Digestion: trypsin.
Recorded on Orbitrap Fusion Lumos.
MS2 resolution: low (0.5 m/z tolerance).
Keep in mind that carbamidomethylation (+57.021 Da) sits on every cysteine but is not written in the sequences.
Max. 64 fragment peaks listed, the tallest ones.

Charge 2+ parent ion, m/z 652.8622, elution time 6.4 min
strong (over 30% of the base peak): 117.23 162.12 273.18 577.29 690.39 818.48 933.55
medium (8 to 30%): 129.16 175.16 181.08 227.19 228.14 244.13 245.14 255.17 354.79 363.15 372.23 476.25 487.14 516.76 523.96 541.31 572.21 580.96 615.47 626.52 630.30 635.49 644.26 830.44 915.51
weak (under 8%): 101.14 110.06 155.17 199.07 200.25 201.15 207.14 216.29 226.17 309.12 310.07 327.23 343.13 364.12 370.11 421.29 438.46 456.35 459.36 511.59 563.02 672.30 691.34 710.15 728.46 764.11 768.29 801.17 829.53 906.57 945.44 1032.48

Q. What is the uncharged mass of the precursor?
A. 1303.710 Da; that is (m/z − 1.00728) times 2.

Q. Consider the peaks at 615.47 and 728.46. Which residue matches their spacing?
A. The two peaks differ by 112.99; this matches leucine or isoleucine (L/I), residue mass 113.08.

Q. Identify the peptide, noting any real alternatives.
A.
1. DAGKSVGIVTTTR: 98%

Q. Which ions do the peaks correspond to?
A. y1 = 175.16; b3-H2O = 226.17; b3 = 244.13; b4 = 372.23; b5 = 459.36; b6-NH3 = 541.31; y5 = 577.29; b7 = 615.47; y6 = 690.39; y6 isotope = 691.34; b8 = 728.46; y8-NH3 = 829.53; y9-H2O = 915.51; y9 = 933.55

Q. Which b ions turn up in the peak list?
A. b3, b4, b5, b7 and b8.

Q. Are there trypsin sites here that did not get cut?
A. 1 found, after K4.

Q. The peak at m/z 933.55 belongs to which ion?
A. m/z 933.55 is y9: the last 9 residues (SVGIVTTTR), charge 1+.

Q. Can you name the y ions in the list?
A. y1, y5, y6 and y9.